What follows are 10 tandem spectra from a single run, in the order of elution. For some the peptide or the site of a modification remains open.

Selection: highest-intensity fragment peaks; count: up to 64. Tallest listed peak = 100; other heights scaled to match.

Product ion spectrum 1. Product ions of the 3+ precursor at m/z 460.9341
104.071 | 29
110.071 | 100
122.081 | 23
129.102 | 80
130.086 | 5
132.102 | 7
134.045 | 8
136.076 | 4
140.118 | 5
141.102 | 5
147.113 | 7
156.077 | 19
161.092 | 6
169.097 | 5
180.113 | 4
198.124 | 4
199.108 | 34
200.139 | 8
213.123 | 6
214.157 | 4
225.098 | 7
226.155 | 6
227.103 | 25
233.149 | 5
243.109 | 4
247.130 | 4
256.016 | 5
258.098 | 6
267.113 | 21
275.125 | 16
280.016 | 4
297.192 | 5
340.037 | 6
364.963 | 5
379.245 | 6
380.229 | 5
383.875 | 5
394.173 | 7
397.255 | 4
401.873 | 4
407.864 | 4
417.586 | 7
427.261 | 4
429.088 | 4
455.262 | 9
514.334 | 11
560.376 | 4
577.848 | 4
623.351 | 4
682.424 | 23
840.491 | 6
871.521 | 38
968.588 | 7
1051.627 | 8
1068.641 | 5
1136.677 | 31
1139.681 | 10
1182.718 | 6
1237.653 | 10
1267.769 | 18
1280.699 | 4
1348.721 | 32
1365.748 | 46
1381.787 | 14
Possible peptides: no reliable match
Measured neutral mass: 1379.780 Da

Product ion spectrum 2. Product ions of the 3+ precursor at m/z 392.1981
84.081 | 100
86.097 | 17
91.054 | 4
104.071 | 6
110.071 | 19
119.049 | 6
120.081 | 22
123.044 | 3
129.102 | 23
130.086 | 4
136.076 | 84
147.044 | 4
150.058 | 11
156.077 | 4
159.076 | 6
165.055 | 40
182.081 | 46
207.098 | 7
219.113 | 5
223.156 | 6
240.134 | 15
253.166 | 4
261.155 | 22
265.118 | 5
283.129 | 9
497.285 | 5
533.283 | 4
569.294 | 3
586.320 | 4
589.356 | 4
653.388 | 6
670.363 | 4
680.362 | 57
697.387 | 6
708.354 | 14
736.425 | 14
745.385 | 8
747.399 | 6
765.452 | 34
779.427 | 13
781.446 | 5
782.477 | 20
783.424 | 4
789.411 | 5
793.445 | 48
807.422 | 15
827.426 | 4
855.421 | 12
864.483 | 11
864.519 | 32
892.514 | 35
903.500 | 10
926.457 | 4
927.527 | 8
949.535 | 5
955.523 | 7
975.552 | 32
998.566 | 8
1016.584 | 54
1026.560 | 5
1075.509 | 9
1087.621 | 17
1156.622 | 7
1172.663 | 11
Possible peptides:
1. VARQQSHFAM: 65%
Measured neutral mass: 1173.572 Da
Peak annotations: imm. F = 120.081; imm. H = 110.071; b7 = 807.422; a7 = 779.427; y1 = 150.058; y9 = 1075.509; b7-H2O = 789.411; b6 = 670.363

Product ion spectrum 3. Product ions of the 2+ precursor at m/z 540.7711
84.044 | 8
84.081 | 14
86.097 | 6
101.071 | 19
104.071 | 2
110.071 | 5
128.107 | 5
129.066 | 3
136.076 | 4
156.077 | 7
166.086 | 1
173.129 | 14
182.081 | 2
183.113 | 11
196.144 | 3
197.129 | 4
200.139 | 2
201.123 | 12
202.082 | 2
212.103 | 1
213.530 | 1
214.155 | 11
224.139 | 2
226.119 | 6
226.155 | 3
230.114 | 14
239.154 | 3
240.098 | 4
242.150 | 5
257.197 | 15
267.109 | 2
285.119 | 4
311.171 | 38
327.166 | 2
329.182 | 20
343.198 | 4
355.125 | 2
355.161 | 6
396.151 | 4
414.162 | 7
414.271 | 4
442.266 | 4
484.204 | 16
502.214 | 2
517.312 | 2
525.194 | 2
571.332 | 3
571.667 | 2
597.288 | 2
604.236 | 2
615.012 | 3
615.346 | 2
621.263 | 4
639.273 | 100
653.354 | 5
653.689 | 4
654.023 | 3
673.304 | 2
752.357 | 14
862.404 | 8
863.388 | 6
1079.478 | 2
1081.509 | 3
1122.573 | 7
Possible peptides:
1. VTQIPQEEH: 98%
Backbone bonds with an ion: 6 of 8 | From protein: Disintegrin and metalloproteinase domain-containing protein 10 (ADAM10, O14672) | Residues: 193-201 | Taxon: Homo sapiens | Measured neutral mass: 1079.528 Da
Peak annotations: y5 = 639.273; b3-H2O = 311.171; b3 = 329.182; imm. Q = 101.071; internal-PQEE = 484.204; internal-TQ = 230.114; a2 = 173.129; y6 = 752.357; b2 = 201.123; internal-QI-CO = 214.155; b2-H2O = 183.113; y7-H2O = 862.404; imm. E-H2O = 84.044; y3 = 414.162; y1 = 156.077; imm. L/I = 86.097; internal-PQ = 226.119; y7-NH3 = 863.388; internal-PQE = 355.161; internal-QI = 242.150; imm. H = 110.071; internal-TQI = 343.198; b4 = 442.266; y5-H2O = 621.263; y3-H2O = 396.151; y2 = 285.119; a4 = 414.271; y2-H2O = 267.109; y4-NH3 = 525.194; internal-TQ-H2O = 212.103

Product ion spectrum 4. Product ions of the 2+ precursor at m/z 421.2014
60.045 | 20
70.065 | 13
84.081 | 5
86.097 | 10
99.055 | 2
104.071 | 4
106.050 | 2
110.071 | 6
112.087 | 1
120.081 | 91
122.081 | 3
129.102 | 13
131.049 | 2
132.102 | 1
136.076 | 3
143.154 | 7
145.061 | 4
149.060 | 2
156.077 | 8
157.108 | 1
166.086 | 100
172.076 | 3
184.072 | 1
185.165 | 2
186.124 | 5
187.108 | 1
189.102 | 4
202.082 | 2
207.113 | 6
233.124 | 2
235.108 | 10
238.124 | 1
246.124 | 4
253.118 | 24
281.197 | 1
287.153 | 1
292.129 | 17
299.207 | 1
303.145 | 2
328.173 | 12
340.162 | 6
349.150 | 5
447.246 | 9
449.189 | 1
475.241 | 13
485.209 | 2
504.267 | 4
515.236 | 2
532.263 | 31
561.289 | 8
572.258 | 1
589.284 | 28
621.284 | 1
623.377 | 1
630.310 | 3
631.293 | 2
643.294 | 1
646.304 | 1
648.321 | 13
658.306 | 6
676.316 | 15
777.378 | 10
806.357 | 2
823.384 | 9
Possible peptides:
1. RGNFGGSF: 90%
Backbone bonds with an ion: 5 of 7 | From protein: Heterogeneous nuclear ribonucleoprotein M (HNRNPM, P52272) | Residues: 627-634 | Taxon: Homo sapiens | Measured neutral mass: 840.388 Da
Peak annotations: y1 = 166.086; imm. F = 120.081; b5 = 532.263; b6 = 589.284; y2 = 253.118; imm. S = 60.045; y3-H2O = 292.129; b7 = 676.316; b4 = 475.241; a7 = 648.321; b3 = 328.173; y2-H2O = 235.108; a4 = 447.246; a6 = 561.289; b7-H2O = 658.306; y4-H2O = 349.150; a5 = 504.267; internal-GS = 145.061; b5-NH3 = 515.236; internal-GGS = 202.082; b6-NH3 = 572.258; b4^2 = 238.124; internal-GGS-H2O = 184.072; imm. R-NH3 = 112.087

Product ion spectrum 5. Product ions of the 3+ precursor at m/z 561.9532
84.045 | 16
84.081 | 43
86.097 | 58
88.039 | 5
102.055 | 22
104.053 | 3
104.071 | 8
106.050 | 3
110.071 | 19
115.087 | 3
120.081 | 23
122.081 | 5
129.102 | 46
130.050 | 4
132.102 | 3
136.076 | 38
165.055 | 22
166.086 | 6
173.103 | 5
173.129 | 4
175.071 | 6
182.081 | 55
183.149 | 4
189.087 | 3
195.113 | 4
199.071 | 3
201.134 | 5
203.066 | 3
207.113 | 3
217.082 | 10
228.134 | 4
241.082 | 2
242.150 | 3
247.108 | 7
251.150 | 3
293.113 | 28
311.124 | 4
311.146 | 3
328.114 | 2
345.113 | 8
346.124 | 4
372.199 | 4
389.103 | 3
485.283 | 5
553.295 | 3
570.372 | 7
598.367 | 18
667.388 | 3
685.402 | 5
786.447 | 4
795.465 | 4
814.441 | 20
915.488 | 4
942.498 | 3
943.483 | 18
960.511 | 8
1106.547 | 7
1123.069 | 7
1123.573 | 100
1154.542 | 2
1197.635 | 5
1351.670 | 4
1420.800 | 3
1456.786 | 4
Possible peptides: no reliable match
Measured neutral mass: 1682.838 Da

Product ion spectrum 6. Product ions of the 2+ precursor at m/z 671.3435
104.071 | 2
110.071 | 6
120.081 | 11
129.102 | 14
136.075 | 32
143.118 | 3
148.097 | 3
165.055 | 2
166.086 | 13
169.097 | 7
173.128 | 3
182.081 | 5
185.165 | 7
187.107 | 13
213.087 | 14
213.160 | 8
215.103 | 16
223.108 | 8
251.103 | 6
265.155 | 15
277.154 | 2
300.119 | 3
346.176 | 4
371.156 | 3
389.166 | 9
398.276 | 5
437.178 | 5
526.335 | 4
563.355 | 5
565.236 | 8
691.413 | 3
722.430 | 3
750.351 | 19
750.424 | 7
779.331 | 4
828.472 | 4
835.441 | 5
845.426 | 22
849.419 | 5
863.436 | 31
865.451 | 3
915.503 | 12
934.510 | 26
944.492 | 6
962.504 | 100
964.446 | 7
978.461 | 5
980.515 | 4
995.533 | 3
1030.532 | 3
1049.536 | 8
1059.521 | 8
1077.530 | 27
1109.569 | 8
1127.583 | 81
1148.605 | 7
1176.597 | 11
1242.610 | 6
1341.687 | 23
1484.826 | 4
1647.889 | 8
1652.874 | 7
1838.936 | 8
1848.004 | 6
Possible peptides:
1. VDPDSHQGKLVF: 99%
Backbone bonds with an ion: 10 of 11 | From protein: Glutamine--tRNA ligase (QARS1, P47897) | Residues: 751-762 | Taxon: Homo sapiens | Measured neutral mass: 1340.672 Da
Peak annotations: y10 = 1127.583; b10 = 1077.530; parent = 1341.687; b2 = 215.103; y2 = 265.155; a2 = 187.107; y1 = 166.086; y8 = 915.503; b11 = 1176.597; imm. F = 120.081; internal-PDSHQ = 565.236; b10-H2O = 1059.521; a10 = 1049.536; y10-H2O = 1109.569; b9 = 964.446; a11 = 1148.605; y11 = 1242.610; imm. H = 110.071; y5 = 563.355; internal-PDSH = 437.178; internal-GKLV = 398.276; b7 = 779.331; y7 = 828.472; y6 = 691.413; internal-PDS = 300.119; y9 = 1030.532

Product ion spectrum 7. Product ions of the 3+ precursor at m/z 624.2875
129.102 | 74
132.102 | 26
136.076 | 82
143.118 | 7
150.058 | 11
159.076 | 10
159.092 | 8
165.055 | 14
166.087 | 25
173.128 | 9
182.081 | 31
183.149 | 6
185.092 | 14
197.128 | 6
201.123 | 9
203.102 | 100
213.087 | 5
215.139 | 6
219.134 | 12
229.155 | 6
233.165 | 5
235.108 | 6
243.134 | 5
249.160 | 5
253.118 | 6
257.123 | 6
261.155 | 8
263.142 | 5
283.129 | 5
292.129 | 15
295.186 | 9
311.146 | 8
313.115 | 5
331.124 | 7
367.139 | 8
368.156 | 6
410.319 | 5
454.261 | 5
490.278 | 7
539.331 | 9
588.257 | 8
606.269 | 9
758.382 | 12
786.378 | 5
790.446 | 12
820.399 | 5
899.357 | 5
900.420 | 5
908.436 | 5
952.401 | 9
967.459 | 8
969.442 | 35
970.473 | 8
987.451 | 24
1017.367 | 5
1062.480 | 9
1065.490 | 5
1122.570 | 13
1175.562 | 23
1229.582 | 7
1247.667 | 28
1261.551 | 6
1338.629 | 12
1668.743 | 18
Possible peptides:
1. WDKHYGFQLYQSDPS: 80%
Measured neutral mass: 1869.841 Da
Peak annotations: y2 = 203.102; imm. Y = 136.076; b9 = 1175.562; b13 = 1668.743; y2-H2O = 185.092; b10 = 1338.629; b8 = 1062.480; imm. W = 159.092; internal-QSD = 331.124; internal-QSD-H2O = 313.115

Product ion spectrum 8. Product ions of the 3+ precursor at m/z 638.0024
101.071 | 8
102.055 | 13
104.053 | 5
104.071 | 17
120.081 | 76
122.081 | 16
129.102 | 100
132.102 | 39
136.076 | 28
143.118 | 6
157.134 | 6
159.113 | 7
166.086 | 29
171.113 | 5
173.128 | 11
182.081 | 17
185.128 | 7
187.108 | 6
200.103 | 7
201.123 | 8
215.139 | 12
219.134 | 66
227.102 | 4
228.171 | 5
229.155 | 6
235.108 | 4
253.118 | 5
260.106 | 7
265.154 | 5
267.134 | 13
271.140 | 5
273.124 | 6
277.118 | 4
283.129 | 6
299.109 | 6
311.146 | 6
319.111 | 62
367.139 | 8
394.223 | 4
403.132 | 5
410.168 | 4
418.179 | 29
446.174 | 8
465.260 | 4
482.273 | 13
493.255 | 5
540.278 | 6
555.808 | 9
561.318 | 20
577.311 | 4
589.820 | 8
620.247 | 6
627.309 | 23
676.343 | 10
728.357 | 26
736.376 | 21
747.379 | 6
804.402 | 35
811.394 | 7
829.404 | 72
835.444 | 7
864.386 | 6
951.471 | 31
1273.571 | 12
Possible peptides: none found
Measured neutral mass: 1910.985 Da

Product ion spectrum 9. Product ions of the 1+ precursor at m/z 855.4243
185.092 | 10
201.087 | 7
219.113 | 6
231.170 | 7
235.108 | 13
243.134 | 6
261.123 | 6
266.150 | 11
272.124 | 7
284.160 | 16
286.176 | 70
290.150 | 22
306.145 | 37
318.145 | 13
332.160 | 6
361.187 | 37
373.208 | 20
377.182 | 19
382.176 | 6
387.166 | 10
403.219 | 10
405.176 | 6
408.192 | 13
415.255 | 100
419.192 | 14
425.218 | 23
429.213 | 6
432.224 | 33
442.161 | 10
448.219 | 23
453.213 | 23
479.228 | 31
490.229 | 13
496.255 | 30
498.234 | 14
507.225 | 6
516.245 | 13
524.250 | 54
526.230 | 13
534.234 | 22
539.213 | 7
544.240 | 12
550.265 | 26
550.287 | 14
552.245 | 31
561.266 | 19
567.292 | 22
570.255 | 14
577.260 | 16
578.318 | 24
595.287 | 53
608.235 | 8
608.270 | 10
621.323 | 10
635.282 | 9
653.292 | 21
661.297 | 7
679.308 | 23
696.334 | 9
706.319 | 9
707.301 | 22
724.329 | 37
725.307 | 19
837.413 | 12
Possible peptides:
1. YAAFAAEL: 95%
Backbone bonds with an ion: 6 of 7 | From protein: E3 ubiquitin-protein ligase UBR3 (UBR3, Q6ZT12) | Residues: 569-576 | Taxon: Homo sapiens | Measured neutral mass: 854.417 Da
Peak annotations: b5 = 524.250; b6 = 595.287; b7 = 724.329; internal-AAFA = 361.187; b3 = 306.145; a5 = 496.255; b4 = 453.213; a4 = 425.218; a6 = 567.292; internal-AAF = 290.150; internal-FAAE = 419.192; y5 = 550.287; b2 = 235.108; parent-H2O = 837.413; y6 = 621.323; y4 = 403.219; a7 = 696.334; b7-H2O = 706.319; internal-AAE = 272.124; y2-H2O = 243.134

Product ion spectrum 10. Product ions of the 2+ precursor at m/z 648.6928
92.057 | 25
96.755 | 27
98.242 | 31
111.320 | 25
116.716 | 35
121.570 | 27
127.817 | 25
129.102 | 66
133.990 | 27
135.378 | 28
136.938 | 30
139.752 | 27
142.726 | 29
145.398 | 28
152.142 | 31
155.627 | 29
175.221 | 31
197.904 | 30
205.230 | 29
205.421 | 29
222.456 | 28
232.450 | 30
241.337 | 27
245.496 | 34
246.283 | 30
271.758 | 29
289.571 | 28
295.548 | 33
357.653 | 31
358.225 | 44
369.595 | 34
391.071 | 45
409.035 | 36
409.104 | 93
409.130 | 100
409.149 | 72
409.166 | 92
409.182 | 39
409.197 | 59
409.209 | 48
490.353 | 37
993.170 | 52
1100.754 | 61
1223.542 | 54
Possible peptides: unassigned
Measured neutral mass: 1295.371 Da

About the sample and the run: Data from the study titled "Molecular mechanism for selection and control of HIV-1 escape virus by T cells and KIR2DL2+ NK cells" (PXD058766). The study covers Homo sapiens and Human immunodeficiency virus 1. Experimental condition: strain: CD4.221-C*12:02; material: B lymphoblastoid cells; treatment: HIV-1 NL4-3 PolV472A infection; genotype: virus Pol V472A mutant; time: 3 days post infection; extract: HLA class I peptides (W6/32 immunoprecipitation); fraction: odd fraction pool. The experiment did not involve protease digestion of the sample. Tandem mass spectra were obtained on Q Exactive HF.